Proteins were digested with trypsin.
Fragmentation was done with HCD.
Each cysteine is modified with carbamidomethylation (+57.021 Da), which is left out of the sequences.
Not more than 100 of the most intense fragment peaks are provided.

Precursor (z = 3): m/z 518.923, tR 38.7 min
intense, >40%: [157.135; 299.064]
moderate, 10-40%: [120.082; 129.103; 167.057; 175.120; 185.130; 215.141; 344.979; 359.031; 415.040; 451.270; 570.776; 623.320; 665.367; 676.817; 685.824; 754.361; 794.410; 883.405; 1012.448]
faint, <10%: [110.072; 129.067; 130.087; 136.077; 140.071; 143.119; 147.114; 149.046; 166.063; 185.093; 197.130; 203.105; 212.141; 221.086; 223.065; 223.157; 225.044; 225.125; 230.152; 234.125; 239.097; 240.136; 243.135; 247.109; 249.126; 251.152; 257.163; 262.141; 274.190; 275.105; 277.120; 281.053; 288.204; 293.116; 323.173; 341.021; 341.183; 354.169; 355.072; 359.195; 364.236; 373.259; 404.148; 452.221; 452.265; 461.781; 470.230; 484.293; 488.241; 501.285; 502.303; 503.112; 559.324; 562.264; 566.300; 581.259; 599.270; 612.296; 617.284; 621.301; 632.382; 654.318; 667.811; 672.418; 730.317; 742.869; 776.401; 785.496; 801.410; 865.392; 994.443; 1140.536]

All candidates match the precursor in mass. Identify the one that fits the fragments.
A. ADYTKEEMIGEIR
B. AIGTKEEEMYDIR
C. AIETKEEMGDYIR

Select C (AIETKEEMGDYIR).

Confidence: firm
Matched peaks:
imm Y: 136.077
a2: 157.135
y1: 175.120
b2: 185.130
y2: 288.204
int. ETK-18: 341.183
int. ETK: 359.195
y3: 451.270
int. ETKE: 488.241
y9-17(2+): 562.264
y4: 566.300
y9(2+): 570.776
y10-18(2+): 612.296
y10(2+): 621.301
y5: 623.320
y11-18(2+): 676.817
y11(2+): 685.824
y6: 754.361
b7: 801.410
y7-18: 865.392
y7: 883.405
y8-18: 994.443
y8: 1012.448
y9: 1140.536